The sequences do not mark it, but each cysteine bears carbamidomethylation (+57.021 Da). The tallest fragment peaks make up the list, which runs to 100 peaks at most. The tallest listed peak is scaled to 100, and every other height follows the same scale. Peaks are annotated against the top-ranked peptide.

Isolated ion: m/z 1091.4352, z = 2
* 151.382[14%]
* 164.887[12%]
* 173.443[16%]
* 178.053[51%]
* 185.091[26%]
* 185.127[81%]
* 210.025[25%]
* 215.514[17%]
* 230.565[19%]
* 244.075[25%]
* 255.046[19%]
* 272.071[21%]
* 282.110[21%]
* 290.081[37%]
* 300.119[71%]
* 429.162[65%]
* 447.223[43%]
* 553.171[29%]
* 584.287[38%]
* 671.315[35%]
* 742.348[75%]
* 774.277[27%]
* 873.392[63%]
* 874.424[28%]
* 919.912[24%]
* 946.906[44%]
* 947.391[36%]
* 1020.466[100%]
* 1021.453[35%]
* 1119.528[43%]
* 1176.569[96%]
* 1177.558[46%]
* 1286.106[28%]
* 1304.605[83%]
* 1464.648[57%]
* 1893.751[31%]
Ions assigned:
185.091  PS internal
185.127  y1
272.071  b2-H2O
282.110  PSD-H2O internal
290.081  b2
300.119  PSD internal
429.162  PSDE internal
447.223  y3
584.287  y4
671.315  y5
742.348  y6
873.392  y7
946.906  y17 2+
1020.466  y8
1119.528  y9
1176.569  y10
1304.605  y12
1464.648  y13
Rank 1: ECPSDECGAGVFMASHFDR(+10.01) [confident]
Modifications: a heavy SILAC label on R19; Monoisotopic mass: 2180.8589 Da; Bond coverage: 12 of 18; Protein: Ubiquitin-ribosomal protein eS31 fusion protein (RPS27A, P62979); Species: Homo sapiens; Observed mass: 2180.856 Da

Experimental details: The sample was prepared from Homo sapiens. Proteins were subjected to digestion with trypsin. The mass spectrometer used for acquisition was Q Exactive.